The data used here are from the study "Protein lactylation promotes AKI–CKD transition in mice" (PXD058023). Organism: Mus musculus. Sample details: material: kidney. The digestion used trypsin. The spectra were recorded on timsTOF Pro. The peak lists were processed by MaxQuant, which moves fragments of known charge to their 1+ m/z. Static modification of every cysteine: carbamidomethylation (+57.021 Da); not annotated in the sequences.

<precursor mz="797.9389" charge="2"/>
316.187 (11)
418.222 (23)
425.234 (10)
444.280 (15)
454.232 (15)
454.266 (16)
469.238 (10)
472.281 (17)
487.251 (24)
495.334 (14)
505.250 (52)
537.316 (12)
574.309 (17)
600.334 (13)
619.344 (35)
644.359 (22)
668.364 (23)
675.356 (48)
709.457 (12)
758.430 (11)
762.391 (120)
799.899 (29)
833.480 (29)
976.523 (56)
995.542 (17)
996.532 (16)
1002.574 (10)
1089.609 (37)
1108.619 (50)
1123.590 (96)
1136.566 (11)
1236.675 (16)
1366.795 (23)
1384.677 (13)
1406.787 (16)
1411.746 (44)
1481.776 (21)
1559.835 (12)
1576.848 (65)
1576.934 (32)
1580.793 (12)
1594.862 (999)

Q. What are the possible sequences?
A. IASSLFK(hib)SGISWGR (prob. 0.90)

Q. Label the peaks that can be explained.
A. 418.22: y(3), 505.25: y(4), 675.36: y(6), 762.39: y(7), 976.52: y(8), 1123.59: y(9), 1236.68: y(10), 1481.78: y(13), 472.28: b(5), 619.34: b(6), 833.48: b(7), 600.33: y(5)-H2O, 454.27: b(5)-H2O, 444.28: a(5), 1594.86: parent

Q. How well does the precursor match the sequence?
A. The mass error is +7.4 ppm, as the calculated m/z is 797.9330.

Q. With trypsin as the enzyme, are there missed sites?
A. The peptide contains none.